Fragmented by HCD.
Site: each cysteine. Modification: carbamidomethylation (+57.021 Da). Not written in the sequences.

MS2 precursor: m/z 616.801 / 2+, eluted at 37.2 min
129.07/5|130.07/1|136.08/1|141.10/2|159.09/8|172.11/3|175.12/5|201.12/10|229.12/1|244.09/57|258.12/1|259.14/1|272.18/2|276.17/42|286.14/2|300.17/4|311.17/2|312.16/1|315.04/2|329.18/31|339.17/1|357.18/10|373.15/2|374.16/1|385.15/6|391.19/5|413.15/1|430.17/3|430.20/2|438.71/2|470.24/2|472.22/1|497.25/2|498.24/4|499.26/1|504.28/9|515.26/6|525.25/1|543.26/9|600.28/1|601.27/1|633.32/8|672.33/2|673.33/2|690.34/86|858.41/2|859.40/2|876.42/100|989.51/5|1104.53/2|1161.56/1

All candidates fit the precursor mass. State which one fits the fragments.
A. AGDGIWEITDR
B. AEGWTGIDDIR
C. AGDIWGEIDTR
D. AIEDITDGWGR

C. Count of matched b and y ions: 10 for A, 2 for B, 16 for C and 2 for D.

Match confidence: high, 99%
Assignments: 876.42 y7; 690.34 y6; 244.09 b3; 276.17 y2; 329.18 a4; 201.12 int(DI-CO); 357.18 b4; 504.28 y4; 543.26 b5; 159.09 imm W; 633.32 y5; 515.26 a5; 175.12 y1; 391.19 y3; 129.07 b2; 989.51 y8; 300.17 int(IW); 272.18 int(IW-CO); 859.40 y7-NH3; 438.71 y7++; 373.15 int(WGE); 430.20 y7-NH3++; 1104.53 y9; 286.14 int(GDI); 858.41 y7-H2O; 672.33 y6-H2O; 1161.56 y10; 472.22 int(GDIW); 600.28 b6; 374.16 y3-NH3; 229.12 int(DI); 525.25 b5-H2O; 259.14 y2-NH3; 339.17 b4-H2O